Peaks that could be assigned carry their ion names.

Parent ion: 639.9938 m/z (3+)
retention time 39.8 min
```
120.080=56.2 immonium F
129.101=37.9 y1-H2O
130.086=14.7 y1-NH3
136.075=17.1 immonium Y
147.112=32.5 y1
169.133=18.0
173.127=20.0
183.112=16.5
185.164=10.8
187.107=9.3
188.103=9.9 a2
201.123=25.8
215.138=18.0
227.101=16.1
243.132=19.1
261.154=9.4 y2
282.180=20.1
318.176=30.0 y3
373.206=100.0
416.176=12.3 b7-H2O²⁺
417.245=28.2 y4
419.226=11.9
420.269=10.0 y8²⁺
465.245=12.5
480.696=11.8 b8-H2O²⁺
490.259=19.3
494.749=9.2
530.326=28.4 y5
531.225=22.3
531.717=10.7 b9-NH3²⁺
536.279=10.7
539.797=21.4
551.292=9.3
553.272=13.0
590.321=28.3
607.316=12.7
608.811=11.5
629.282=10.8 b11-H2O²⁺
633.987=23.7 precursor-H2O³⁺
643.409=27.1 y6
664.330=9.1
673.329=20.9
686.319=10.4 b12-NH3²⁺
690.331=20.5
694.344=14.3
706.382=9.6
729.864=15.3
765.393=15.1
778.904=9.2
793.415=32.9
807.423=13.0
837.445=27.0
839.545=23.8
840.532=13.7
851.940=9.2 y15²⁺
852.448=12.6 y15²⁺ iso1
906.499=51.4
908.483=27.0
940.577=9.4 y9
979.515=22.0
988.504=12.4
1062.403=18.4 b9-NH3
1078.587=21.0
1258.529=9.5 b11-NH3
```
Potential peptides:
- QSFGEYHETPVILVGNK 99%
Formula: C87H132N22O27; Monoisotopic mass: 1916.9632 Da; Error: -1.9 ppm; Explained intensity: 35%; Bonds covered: 9 of 16; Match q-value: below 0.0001; From protein: Mitochondrial Rho GTPase 1 (miro-1, Q94263); Protein positions: 108-124; Species: Caenorhabditis elegans; Precursor neutral mass: 1916.960 Da; Order not fixed by the main ion series: Q1-S2, F3-E8, P10-V11

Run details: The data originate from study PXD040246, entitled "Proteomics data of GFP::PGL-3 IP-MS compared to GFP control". Sampled organism(s): Caenorhabditis elegans. Digestion was done with trypsin. Measured on Orbitrap Exploris 480 (HCD).